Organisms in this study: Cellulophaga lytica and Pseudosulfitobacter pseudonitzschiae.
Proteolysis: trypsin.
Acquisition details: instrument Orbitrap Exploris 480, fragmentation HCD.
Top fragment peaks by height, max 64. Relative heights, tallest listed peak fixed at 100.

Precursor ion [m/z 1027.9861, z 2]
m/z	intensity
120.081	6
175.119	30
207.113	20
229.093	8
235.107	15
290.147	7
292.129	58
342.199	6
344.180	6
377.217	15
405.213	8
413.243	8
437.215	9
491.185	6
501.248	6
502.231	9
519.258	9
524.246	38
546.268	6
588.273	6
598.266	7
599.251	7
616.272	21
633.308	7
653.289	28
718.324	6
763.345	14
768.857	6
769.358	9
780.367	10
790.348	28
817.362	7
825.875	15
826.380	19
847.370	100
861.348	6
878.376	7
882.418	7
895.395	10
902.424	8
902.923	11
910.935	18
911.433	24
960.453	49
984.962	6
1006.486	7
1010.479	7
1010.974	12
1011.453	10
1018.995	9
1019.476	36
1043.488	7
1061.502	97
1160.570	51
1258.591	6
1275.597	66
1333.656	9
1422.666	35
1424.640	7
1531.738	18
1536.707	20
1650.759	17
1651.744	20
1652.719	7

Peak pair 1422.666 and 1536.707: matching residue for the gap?
A residue mass of 114.043, that of asparagine (N), matches the observed gap of 114.041.

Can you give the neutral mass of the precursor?
2053.958 Da, the result of (m/z minus 1.00728) times 2.

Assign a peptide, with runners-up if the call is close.
SFGLNNFDVTLGHESFDR, 99%

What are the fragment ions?
120.081 Imm-F, 175.119 y1, 207.113 a2, 229.093 int NN, 235.107 b2, 290.147 y2, 292.129 b3, 377.217 a4, 405.213 b4, 437.215 y3, 491.185 int NNFD, 501.248 b5-H2O, 502.231 b5-NH3, 519.258 b5, 524.246 y4, 616.272 b6-NH3, 653.289 y5, 763.345 b7-NH3, 768.857 y13^2, 769.358 y13^2 isotope, 780.367 b7, 790.348 y6, 817.362 y14-NH3^2, 825.875 y14^2, 826.380 y14^2 isotope, 847.370 y7, 878.376 b8-NH3, 882.418 y15^2, 895.395 b8, 902.424 y16-NH3^2, 902.923 y16-NH3^2 isotope, 910.935 y16^2, 911.433 y16^2 isotope, 960.453 y8, 1019.476 precursor-NH3^2, 1043.488 y9-H2O, 1061.502 y9, 1160.570 y10, 1275.597 y11, 1422.666 y12, 1536.707 y13, 1650.759 y14

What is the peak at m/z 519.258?
m/z 519.258, ion b5, the first 5 residues (SFGLN), charge 1+.

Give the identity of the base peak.
m/z 847.370 represents y7, namely the last 7 residues (GHESFDR), charge 1+.